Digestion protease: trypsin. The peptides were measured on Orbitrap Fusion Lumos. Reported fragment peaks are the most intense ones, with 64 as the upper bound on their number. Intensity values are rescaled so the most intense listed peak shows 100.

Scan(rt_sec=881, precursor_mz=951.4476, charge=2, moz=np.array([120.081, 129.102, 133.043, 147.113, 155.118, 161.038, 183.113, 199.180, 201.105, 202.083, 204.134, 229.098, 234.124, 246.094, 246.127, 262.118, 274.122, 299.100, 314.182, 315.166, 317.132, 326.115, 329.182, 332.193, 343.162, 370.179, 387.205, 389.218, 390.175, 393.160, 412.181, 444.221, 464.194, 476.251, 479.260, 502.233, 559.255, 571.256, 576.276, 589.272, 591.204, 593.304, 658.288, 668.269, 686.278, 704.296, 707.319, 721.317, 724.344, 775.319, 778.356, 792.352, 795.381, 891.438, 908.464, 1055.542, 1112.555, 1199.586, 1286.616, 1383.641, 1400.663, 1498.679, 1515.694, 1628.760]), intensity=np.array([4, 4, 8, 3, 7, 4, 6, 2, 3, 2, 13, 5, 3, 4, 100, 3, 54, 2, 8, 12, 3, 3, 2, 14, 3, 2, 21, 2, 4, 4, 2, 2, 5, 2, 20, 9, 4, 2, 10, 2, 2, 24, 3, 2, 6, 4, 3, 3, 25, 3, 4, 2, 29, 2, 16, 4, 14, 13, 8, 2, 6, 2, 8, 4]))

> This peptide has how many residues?
Residue count: 17.

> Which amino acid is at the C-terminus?
Lysine [K].

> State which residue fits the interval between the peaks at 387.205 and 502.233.
With a residue mass of 115.027, aspartate (D) matches the gap of 115.028.

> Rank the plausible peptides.
C[Carbamidomethyl]LLDNSSGFLAMNFQGK (near certain, 99%)

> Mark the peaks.
imm F: 120.081
y1-H2O: 129.102
a1: 133.043
y1: 147.113
int(NS): 202.083
y2: 204.134
int(NF-CO): 234.124
a2: 246.127
int(NF): 262.118
b2: 274.122
y3-H2O: 314.182
y3-NH3: 315.166
y3: 332.193
int(LDN): 343.162
b3: 387.205
int(GFLA): 389.218
int(NFQ): 390.175
int(MNF): 393.160
int(AMNF): 464.194
y4: 479.260
b4: 502.233
y5-NH3: 576.276
y5: 593.304
b6-NH3: 686.278
y6-NH3: 707.319
y6: 724.344
y7-NH3: 778.356
y7: 795.381
y8-NH3: 891.438
y8: 908.464
y9: 1055.542
y10: 1112.555
y11: 1199.586
y12: 1286.616
y13-NH3: 1383.641
y13: 1400.663
y14: 1515.694
y15: 1628.760

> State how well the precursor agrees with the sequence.
Compared with the calculated m/z (951.4479), the error amounts to -0.3 ppm.

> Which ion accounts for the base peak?
m/z 246.127, ion a2, the first 2 residues (CL), charge 1+, minus CO.

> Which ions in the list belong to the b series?
b2, b3 and b4.